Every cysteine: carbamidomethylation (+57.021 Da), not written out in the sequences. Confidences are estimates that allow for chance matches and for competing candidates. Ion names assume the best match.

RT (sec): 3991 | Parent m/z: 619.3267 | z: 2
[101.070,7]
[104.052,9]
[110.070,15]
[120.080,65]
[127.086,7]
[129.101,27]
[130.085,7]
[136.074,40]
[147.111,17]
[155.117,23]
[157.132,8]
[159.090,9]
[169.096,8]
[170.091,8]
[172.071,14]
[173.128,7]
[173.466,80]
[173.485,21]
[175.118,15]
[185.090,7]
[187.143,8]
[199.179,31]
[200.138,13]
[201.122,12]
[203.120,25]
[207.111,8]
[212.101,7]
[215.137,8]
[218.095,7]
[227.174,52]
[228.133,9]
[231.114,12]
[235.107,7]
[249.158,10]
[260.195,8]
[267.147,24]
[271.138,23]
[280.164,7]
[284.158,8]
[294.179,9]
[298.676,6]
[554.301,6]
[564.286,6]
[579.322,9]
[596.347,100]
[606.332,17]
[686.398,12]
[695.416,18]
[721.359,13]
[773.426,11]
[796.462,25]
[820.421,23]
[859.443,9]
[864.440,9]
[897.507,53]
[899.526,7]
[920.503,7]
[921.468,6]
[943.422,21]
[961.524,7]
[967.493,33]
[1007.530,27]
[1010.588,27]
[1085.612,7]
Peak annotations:
mz,ion
147.11,y1 +K
260.20,y2 +L
686.40,y6
773.43,y7 +S
920.50,y8 +F
1007.53,y9 +S
231.11,b2 +VM
129.10,y1-H2O
130.09,y1-NH3
203.12,a2
104.05,imm(M)
120.08,imm(F)
Plausible peptides: {"VMSFSPVTELK": "99%"}
Elemental formula: C56H92N12O17S
Matched intensity: 20%
Backbone bonds with an ion: 6 of 10
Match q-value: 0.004
Source protein: ATP-dependent 6-phosphofructokinase (ROHU_023134, A0A498N2N2)
Protein positions: 697-707
Species: Labeo rohita
Precursor neutral mass: 1236.639 Da
Order taken from the database: V1-M2, P6-E9
Probable second peptide in the scan: ILITTVPPNLR (2+, m/z 618.89): y1 175.12, b2 227.17, y5 596.35, y6 695.42, y7 796.46, y8 897.51, y9 1010.59

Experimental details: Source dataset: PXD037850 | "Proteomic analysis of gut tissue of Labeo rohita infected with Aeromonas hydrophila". Origin (species): Labeo rohita. Conditions of this sample: material: intestine tissue; treatment: vehicle (PBS injection); time: 48 hours post infection. The sample was digested using trypsin. Data were collected with HCD fragmentation on Orbitrap Fusion.